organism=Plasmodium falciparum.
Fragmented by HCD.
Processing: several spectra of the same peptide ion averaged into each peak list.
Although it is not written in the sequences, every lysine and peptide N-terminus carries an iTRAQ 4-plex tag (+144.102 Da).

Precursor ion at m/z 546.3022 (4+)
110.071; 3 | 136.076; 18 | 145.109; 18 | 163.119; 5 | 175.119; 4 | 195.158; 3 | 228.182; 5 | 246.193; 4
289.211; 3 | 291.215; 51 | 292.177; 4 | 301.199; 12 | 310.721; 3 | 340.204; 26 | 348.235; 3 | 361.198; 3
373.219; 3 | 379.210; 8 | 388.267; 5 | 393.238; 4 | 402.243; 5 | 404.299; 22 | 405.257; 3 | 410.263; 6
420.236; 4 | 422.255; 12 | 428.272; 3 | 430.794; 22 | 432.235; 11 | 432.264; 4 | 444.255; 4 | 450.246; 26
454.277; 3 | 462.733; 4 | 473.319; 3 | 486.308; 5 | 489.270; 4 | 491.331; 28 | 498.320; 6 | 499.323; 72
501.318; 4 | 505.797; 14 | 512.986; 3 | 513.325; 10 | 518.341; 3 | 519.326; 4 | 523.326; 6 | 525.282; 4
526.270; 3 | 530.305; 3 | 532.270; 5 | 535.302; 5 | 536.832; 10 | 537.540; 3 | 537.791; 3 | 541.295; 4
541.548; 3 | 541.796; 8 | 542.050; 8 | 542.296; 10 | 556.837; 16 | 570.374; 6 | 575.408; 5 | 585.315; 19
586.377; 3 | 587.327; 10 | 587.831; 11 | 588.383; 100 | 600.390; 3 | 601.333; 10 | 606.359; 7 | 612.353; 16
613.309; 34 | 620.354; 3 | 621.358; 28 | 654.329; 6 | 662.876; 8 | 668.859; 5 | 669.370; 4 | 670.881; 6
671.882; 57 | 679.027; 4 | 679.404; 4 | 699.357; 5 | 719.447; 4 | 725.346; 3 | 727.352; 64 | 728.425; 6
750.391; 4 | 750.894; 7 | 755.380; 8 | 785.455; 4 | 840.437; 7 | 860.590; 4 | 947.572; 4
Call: FSAYNITEDHKPSLK
Match probability: 99%
PTMs: only the fixed ones
Theoretical neutral mass: 2181.1795 Da
Cleavages seen: 14 of 14
Residues whose order the peaks leave open: none
Marked peaks:
* 110.071 = imm(H)
* 136.076 = imm(Y)
* 145.109 = whole tag
* 291.215 = y1
* 292.177 = b1
* 361.198 = b2-H2O
* 379.210 = b2
* 404.299 = y2
* 410.263 = int. HK
* 422.255 = a3
* 430.794 = y5^2
* 432.235 = b3-H2O
* 450.246 = b3
* 473.319 = y3-H2O
* 491.331 = y3
* 499.323 = y6^2
* 525.282 = int. DHK
* 532.270 = b11^3
* 541.796 = parent-H2O^4
* 542.050 = parent-NH3^4
* 542.296 = parent-NH3^4 M+1
* 556.837 = y7^2
* 570.374 = y4-H2O
* 585.315 = a4
* 588.383 = y4
* 612.353 = y8-H2O^2
* 613.309 = b4
* 621.358 = y8^2
* 654.329 = int. EDHK
* 662.876 = y9-H2O^2
* 671.882 = y9^2
* 699.357 = a5
* 727.352 = b5
* 728.425 = y10^2
* 840.437 = b6